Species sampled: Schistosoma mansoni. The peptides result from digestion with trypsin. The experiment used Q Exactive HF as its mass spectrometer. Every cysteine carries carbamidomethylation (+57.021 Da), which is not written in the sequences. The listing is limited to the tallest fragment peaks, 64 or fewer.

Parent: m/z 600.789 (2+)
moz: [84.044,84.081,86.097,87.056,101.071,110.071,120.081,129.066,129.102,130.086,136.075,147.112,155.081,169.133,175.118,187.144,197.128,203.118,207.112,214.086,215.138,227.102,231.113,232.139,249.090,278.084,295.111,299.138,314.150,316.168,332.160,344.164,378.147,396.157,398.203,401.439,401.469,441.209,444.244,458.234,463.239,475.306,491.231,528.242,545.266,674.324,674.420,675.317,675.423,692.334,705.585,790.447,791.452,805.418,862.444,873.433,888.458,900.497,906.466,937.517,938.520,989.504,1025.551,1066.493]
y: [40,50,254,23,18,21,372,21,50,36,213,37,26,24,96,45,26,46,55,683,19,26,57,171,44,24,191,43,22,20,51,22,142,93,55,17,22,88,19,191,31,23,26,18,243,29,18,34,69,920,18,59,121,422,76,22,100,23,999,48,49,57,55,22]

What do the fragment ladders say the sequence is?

The precursor has m/z 600.789 and charge 2+, which gives a neutral mass of 1199.563 Da.

Beginning at water plus a proton (19.018), read the y ions from the C-terminus:
y1 175.118: +156.100 = R
y2 232.139: +57.021 = G
y4 458.234: +226.095 = a gap consistent with E + P
y5 545.266: +87.032 = S
y6 692.334: +147.068 = F
y7 805.418: +113.084 = L/I
y8 906.466: +101.048 = T
Gap between the last y ion and the whole peptide (MH+): 294.10 = a gap consistent with F + M(+15.99), or M + Y

The b series is read from the N-terminus and starts from a proton (1.007):
b2 295.111: +294.104 = a gap consistent with F + M(+15.99), or M + Y
b3 396.157: +101.046 = T

The steps fix (294.104 Da)TLFS(226.095 Da)GR, where a mass stands for residues that they leave open. Read L as L or I.

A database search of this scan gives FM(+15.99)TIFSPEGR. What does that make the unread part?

Gap 294.104 -> FM(+15.99) (294.104)
Gap 226.095 -> PE (226.095)
Whole peptide: calculated 1199.564 Da, measured 1199.563.

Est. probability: 99%
Interpreted peaks:
84.04	imm E-H2O
86.10	imm L/I
120.08	imm F
175.12	y1
187.14	int(TI-CO)
197.13	int(TI-H2O)
215.14	int(TI)
227.10	int(PE)
231.11	b2-CH4SO
232.14	y2
249.09	int(M(+15.99)T)
295.11	b2
332.16	b3-CH4SO
378.15	b3-H2O
396.16	b3
441.21	y4-NH3
458.23	y4
491.23	b4-H2O
528.24	y5-NH3
545.27	y5
674.32	y6-H2O
692.33	y6
805.42	y7
888.46	y8-H2O
906.47	y8
989.50	y9-CH4SO